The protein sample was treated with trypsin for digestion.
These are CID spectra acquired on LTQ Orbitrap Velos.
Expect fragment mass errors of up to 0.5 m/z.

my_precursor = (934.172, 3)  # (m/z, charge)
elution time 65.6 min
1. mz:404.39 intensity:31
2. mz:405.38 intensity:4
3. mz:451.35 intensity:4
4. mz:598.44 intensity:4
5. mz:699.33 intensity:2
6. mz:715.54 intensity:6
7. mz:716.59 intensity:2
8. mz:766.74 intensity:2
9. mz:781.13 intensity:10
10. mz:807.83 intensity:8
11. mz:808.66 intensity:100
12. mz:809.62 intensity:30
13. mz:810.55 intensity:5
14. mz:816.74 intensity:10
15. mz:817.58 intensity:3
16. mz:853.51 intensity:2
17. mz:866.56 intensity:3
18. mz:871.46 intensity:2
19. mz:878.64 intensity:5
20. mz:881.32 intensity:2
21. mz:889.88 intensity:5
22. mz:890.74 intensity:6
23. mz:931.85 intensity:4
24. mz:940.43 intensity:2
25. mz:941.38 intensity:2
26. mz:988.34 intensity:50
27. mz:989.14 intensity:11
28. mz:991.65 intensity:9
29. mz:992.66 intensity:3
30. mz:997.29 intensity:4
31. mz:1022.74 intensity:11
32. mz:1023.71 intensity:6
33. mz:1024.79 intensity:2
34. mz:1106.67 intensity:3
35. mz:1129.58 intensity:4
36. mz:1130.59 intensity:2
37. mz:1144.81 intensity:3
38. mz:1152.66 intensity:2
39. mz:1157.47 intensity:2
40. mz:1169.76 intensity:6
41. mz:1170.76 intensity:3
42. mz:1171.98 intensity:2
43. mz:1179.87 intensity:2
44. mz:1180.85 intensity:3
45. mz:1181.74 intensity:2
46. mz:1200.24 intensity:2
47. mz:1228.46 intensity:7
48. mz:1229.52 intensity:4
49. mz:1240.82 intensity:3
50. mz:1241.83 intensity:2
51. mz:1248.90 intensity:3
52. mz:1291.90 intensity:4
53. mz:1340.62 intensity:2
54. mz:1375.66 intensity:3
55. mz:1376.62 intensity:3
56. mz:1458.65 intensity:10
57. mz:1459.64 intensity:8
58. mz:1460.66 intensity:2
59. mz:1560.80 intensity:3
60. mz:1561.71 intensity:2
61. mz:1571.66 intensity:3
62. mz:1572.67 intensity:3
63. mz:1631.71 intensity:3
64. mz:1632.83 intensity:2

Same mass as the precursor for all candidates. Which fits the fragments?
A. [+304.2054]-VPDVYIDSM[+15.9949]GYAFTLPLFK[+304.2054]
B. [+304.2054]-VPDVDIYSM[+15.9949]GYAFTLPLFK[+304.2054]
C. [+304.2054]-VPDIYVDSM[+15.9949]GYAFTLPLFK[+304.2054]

[+304.2054]-VPDVYIDSM[+15.9949]GYAFTLPLFK[+304.2054], option A. b and y ions that find a matching peak: 15 for A, 13 for B and 13 for C.

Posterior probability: 0.99
Interpreted peaks:
404.39: b1
405.38: b1 13C
451.35: y1
699.33: b10^2
715.54: b4
716.59: b4 13C
781.13: b11^2
807.83: b12-H2O^2 or b12-NH3^2
808.66: y4
809.62: y4 13C
816.74: b12^2
878.64: b5
940.43: b14^2
988.34: b15-H2O^2
991.65: b6
992.66: b6 13C
997.29: b15^2
1022.74: y6
1023.71: y6 13C
1106.67: b7
1169.76: y7
1170.76: y7 13C
1240.82: y8
1241.83: y8 13C
1340.62: b9
1560.80: b11
1561.71: b11 13C